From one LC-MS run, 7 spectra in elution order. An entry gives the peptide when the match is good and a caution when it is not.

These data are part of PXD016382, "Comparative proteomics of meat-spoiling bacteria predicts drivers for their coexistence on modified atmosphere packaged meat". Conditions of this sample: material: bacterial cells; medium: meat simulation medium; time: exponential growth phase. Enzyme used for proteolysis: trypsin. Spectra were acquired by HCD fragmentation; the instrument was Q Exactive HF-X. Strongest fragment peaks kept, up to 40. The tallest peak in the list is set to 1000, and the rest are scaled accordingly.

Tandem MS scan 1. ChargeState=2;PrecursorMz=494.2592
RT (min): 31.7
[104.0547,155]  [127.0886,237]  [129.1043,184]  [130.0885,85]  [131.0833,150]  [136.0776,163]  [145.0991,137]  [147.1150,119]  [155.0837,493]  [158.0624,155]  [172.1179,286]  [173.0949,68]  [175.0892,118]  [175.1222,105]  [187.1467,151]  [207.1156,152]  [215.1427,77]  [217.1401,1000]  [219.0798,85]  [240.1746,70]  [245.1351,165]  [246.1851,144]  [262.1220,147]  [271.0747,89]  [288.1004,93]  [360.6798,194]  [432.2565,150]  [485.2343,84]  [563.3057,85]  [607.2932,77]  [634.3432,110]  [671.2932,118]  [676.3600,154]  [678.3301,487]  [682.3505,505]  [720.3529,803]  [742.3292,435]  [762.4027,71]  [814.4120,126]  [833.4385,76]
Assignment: GPLPNNGYR
P(correct): 0.90
Precursor error: +10.6 ppm | Intensity explained: 26%
Annotation:
[104.0547,155][unassigned]  [127.0886,237][a_2]  [129.1043,184][unassigned]  [130.0885,85][unassigned]  [131.0833,150][unassigned]  [136.0776,163][imm. Y]  [145.0991,137][unassigned]  [147.1150,119][unassigned]  [155.0837,493][b_2]  [158.0624,155][unassigned]  [172.1179,286][unassigned]  [173.0949,68][unassigned]  [175.0892,118][unassigned]  [175.1222,105][y_1]  [187.1467,151][unassigned]  [207.1156,152][unassigned]  [215.1427,77][unassigned]  [217.1401,1000][unassigned]  [219.0798,85][unassigned]  [240.1746,70][a_3]  [245.1351,165][unassigned]  [246.1851,144][unassigned]  [262.1220,147][unassigned]  [271.0747,89][unassigned]  [288.1004,93][unassigned]  [360.6798,194][y_6^2]  [432.2565,150][unassigned]  [485.2343,84][unassigned]  [563.3057,85][unassigned]  [607.2932,77][unassigned]  [634.3432,110][unassigned]  [671.2932,118][unassigned]  [676.3600,154][unassigned]  [678.3301,487][unassigned]  [682.3505,505][unassigned]  [720.3529,803][y_6]  [742.3292,435][unassigned]  [762.4027,71][unassigned]  [814.4120,126][unassigned]  [833.4385,76][y_7]

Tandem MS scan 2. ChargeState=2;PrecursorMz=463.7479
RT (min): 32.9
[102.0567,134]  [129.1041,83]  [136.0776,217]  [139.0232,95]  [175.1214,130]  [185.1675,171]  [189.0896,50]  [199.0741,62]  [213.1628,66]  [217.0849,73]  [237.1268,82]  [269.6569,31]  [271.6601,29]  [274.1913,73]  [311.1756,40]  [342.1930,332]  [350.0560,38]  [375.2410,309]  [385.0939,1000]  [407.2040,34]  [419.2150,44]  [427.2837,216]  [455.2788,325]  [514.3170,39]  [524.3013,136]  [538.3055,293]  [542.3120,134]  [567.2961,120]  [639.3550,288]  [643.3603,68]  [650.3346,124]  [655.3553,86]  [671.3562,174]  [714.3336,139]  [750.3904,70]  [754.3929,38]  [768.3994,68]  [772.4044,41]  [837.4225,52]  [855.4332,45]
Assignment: IVM(ox)SASFR
P(correct): 0.90
Precursor error: +13.1 ppm | Intensity explained: 20%
Annotation:
[102.0567,134][unassigned]  [129.1041,83][unassigned]  [136.0776,217][unassigned]  [139.0232,95][unassigned]  [175.1214,130][y_1]  [185.1675,171][a_2]  [189.0896,50][unassigned]  [199.0741,62][unassigned]  [213.1628,66][b_2]  [217.0849,73][unassigned]  [237.1268,82][unassigned]  [269.6569,31][unassigned]  [271.6601,29][unassigned]  [274.1913,73][unassigned]  [311.1756,40][unassigned]  [342.1930,332][b_3-18]  [350.0560,38][unassigned]  [375.2410,309][unassigned]  [385.0939,1000][unassigned]  [407.2040,34][y_7^2]  [419.2150,44][unassigned]  [427.2837,216][unassigned]  [455.2788,325][unassigned]  [514.3170,39][unassigned]  [524.3013,136][unassigned]  [538.3055,293][unassigned]  [542.3120,134][unassigned]  [567.2961,120][y_5]  [639.3550,288][unassigned]  [643.3603,68][unassigned]  [650.3346,124][y_6-64]  [655.3553,86][unassigned]  [671.3562,174][unassigned]  [714.3336,139][y_6]  [750.3904,70][unassigned]  [754.3929,38][unassigned]  [768.3994,68][unassigned]  [772.4044,41][unassigned]  [837.4225,52][unassigned]  [855.4332,45][unassigned]

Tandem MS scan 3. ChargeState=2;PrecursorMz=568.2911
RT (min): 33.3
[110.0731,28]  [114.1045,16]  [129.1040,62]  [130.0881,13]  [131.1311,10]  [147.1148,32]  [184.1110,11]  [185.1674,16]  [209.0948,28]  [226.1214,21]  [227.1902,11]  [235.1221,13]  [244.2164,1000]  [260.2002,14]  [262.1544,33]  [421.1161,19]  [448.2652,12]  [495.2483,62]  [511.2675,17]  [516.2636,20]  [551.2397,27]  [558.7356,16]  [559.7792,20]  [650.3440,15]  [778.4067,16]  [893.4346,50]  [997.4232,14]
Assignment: NKDQAMGMLK
P(correct): 0.90
Precursor error: +13.3 ppm | Intensity explained: 17%
Annotation:
[110.0731,28][unassigned]  [114.1045,16][unassigned]  [129.1040,62][y_1-18]  [130.0881,13][y_1-17]  [131.1311,10][unassigned]  [147.1148,32][y_1]  [184.1110,11][unassigned]  [185.1674,16][unassigned]  [209.0948,28][unassigned]  [226.1214,21][b_2-17]  [227.1902,11][unassigned]  [235.1221,13][unassigned]  [244.2164,1000][unassigned]  [260.2002,14][y_2]  [262.1544,33][unassigned]  [421.1161,19][unassigned]  [448.2652,12][y_4]  [495.2483,62][unassigned]  [511.2675,17][y_9^2]  [516.2636,20][unassigned]  [551.2397,27][unassigned]  [558.7356,16][unassigned]  [559.7792,20][p-17^2]  [650.3440,15][y_6]  [778.4067,16][y_7]  [893.4346,50][y_8]  [997.4232,14][unassigned]

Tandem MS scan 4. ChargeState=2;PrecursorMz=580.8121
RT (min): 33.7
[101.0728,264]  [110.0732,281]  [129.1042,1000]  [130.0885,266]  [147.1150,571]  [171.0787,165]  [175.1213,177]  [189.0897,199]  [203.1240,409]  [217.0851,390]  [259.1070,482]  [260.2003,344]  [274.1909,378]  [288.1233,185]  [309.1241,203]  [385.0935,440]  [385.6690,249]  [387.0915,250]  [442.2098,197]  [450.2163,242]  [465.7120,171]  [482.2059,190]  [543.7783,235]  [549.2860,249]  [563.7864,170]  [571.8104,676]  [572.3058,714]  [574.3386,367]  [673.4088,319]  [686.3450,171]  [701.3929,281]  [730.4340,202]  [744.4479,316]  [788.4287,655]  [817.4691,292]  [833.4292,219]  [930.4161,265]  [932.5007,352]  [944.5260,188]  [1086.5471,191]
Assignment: SEAEAVTIANR
P(correct): 0.90
Precursor error: +22.7 ppm | Intensity explained: 17%
Annotation:
[101.0728,264][unassigned]  [110.0732,281][unassigned]  [129.1042,1000][unassigned]  [130.0885,266][unassigned]  [147.1150,571][unassigned]  [171.0787,165][unassigned]  [175.1213,177][y_1]  [189.0897,199][a_2]  [203.1240,409][unassigned]  [217.0851,390][b_2]  [259.1070,482][unassigned]  [260.2003,344][unassigned]  [274.1909,378][unassigned]  [288.1233,185][b_3]  [309.1241,203][unassigned]  [385.0935,440][unassigned]  [385.6690,249][unassigned]  [387.0915,250][unassigned]  [442.2098,197][unassigned]  [450.2163,242][unassigned]  [465.7120,171][unassigned]  [482.2059,190][unassigned]  [543.7783,235][unassigned]  [549.2860,249][unassigned]  [563.7864,170][unassigned]  [571.8104,676][unassigned]  [572.3058,714][unassigned]  [574.3386,367][y_5]  [673.4088,319][y_6]  [686.3450,171][unassigned]  [701.3929,281][unassigned]  [730.4340,202][unassigned]  [744.4479,316][y_7]  [788.4287,655][unassigned]  [817.4691,292][unassigned]  [833.4292,219][unassigned]  [930.4161,265][unassigned]  [932.5007,352][unassigned]  [944.5260,188][y_9]  [1086.5471,191][unassigned]

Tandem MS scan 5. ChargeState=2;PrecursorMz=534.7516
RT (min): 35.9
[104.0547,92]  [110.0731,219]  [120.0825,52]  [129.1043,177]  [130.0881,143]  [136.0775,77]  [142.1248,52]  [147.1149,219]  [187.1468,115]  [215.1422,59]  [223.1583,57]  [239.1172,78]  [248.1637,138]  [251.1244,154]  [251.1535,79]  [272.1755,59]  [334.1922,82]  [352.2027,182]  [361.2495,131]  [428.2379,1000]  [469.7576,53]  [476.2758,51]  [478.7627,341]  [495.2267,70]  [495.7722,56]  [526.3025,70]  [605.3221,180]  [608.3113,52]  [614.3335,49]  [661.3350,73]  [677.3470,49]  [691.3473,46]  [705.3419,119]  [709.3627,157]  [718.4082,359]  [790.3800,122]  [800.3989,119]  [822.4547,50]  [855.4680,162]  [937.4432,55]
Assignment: MFENGDISR
P(correct): 0.90
Precursor error: +16.9 ppm | Intensity explained: 10%
Annotation:
[104.0547,92][imm. M]  [110.0731,219][unassigned]  [120.0825,52][imm. F]  [129.1043,177][unassigned]  [130.0881,143][unassigned]  [136.0775,77][unassigned]  [142.1248,52][unassigned]  [147.1149,219][unassigned]  [187.1468,115][unassigned]  [215.1422,59][unassigned]  [223.1583,57][unassigned]  [239.1172,78][unassigned]  [248.1637,138][unassigned]  [251.1244,154][a_2]  [251.1535,79][unassigned]  [272.1755,59][unassigned]  [334.1922,82][unassigned]  [352.2027,182][unassigned]  [361.2495,131][unassigned]  [428.2379,1000][unassigned]  [469.7576,53][unassigned]  [476.2758,51][unassigned]  [478.7627,341][unassigned]  [495.2267,70][unassigned]  [495.7722,56][unassigned]  [526.3025,70][unassigned]  [605.3221,180][unassigned]  [608.3113,52][unassigned]  [614.3335,49][unassigned]  [661.3350,73][y_6]  [677.3470,49][unassigned]  [691.3473,46][unassigned]  [705.3419,119][unassigned]  [709.3627,157][unassigned]  [718.4082,359][unassigned]  [790.3800,122][y_7]  [800.3989,119][unassigned]  [822.4547,50][unassigned]  [855.4680,162][unassigned]  [937.4432,55][y_8]

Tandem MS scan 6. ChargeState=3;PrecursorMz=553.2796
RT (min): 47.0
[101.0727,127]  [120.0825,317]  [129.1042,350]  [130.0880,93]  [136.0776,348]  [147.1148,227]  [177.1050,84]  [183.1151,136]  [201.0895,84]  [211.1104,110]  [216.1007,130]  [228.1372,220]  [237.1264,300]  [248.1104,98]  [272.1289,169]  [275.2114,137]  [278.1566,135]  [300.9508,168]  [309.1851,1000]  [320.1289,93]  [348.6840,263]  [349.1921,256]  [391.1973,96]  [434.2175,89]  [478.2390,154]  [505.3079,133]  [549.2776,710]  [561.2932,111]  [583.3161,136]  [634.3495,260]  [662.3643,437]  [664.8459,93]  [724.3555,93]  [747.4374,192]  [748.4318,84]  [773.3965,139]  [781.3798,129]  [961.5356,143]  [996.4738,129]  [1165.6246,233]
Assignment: KVM(ox)WYGSQIAEAMK
P(correct): 0.99
Precursor error: +10.0 ppm | Intensity explained: 45%
Annotation:
[101.0727,127][imm. Q]  [120.0825,317][unassigned]  [129.1042,350][y_1-18]  [130.0880,93][y_1-17]  [136.0776,348][imm. Y]  [147.1148,227][y_1]  [177.1050,84][unassigned]  [183.1151,136][unassigned]  [201.0895,84][unassigned]  [211.1104,110][unassigned]  [216.1007,130][unassigned]  [228.1372,220][unassigned]  [237.1264,300][unassigned]  [248.1104,98][unassigned]  [272.1289,169][internal AEA]  [275.2114,137][unassigned]  [278.1566,135][y_2]  [300.9508,168][unassigned]  [309.1851,1000][unassigned]  [320.1289,93][unassigned]  [348.6840,263][unassigned]  [349.1921,256][y_3]  [391.1973,96][b_6^2]  [434.2175,89][unassigned]  [478.2390,154][y_4]  [505.3079,133][unassigned]  [549.2776,710][y_5]  [561.2932,111][b_4]  [583.3161,136][unassigned]  [634.3495,260][unassigned]  [662.3643,437][y_6]  [664.8459,93][unassigned]  [724.3555,93][b_5]  [747.4374,192][unassigned]  [748.4318,84][unassigned]  [773.3965,139][y_7-17]  [781.3798,129][b_6]  [961.5356,143][unassigned]  [996.4738,129][b_8]  [1165.6246,233][unassigned]
Another precursor seems to contribute: LNTYGFDVIETEKK, charge 3, m/z 552.96; its peaks: 228.1372 is b_2; 275.2114 is y_2; 505.3079 is y_4; 634.3495 is y_5; 747.4374 is y_6; 961.5356 is y_8; 1165.6246 is y_10

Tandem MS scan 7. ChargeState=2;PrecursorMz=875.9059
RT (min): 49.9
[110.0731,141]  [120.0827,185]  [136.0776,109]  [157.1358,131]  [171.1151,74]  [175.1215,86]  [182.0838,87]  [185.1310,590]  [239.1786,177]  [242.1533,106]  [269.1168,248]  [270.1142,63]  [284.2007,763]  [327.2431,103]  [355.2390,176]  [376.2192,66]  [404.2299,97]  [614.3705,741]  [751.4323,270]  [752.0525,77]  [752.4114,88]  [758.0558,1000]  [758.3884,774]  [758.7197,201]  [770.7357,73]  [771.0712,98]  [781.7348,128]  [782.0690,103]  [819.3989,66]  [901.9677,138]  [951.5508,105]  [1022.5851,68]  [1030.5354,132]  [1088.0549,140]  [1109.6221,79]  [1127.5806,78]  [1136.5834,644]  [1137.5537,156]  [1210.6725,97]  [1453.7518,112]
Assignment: TKEAAEGYLADEGFSY
P(correct): 0.60
Annotation:
[110.0731,141][unassigned]  [120.0827,185][imm. F]  [136.0776,109][imm. Y]  [157.1358,131][unassigned]  [171.1151,74][unassigned]  [175.1215,86][unassigned]  [182.0838,87][y_1]  [185.1310,590][unassigned]  [239.1786,177][unassigned]  [242.1533,106][unassigned]  [269.1168,248][y_2]  [270.1142,63][unassigned]  [284.2007,763][unassigned]  [327.2431,103][unassigned]  [355.2390,176][unassigned]  [376.2192,66][unassigned]  [404.2299,97][unassigned]  [614.3705,741][unassigned]  [751.4323,270][unassigned]  [752.0525,77][unassigned]  [752.4114,88][unassigned]  [758.0558,1000][unassigned]  [758.3884,774][unassigned]  [758.7197,201][unassigned]  [770.7357,73][unassigned]  [771.0712,98][unassigned]  [781.7348,128][unassigned]  [782.0690,103][unassigned]  [819.3989,66][unassigned]  [901.9677,138][unassigned]  [951.5508,105][unassigned]  [1022.5851,68][unassigned]  [1030.5354,132][unassigned]  [1088.0549,140][unassigned]  [1109.6221,79][unassigned]  [1127.5806,78][unassigned]  [1136.5834,644][unassigned]  [1137.5537,156][unassigned]  [1210.6725,97][unassigned]  [1453.7518,112][unassigned]